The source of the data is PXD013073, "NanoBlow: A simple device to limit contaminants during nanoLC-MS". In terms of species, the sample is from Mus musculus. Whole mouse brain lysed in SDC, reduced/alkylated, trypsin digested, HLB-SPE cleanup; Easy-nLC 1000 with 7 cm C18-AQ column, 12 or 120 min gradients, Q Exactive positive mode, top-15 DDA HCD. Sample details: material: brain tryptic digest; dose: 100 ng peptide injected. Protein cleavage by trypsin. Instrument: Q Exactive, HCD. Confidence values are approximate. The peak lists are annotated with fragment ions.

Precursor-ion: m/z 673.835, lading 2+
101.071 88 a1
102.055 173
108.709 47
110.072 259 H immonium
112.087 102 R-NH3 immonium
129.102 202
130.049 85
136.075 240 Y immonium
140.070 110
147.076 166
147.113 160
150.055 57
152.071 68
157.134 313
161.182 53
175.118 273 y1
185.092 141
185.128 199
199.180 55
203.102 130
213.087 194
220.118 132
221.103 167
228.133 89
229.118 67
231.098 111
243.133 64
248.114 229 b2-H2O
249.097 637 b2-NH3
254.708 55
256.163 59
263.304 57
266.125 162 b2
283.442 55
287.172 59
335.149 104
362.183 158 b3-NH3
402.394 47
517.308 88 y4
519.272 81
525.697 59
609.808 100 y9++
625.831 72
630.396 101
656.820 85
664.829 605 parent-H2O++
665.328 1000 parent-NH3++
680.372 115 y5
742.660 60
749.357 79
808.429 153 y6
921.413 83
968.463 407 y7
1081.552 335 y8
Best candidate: QHLC[Carbamidomethyl]QYTQLR, 99%
Modifications: carbamidomethylation on C4; Share of listed intensity explained: 56%; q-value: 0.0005; Protein match: Growth arrest-specific protein 7 (Gas7, Q60780); Protein positions: 366-375; Measured neutral mass: 1345.655 Da; Residues whose order the peaks leave open: T7-L9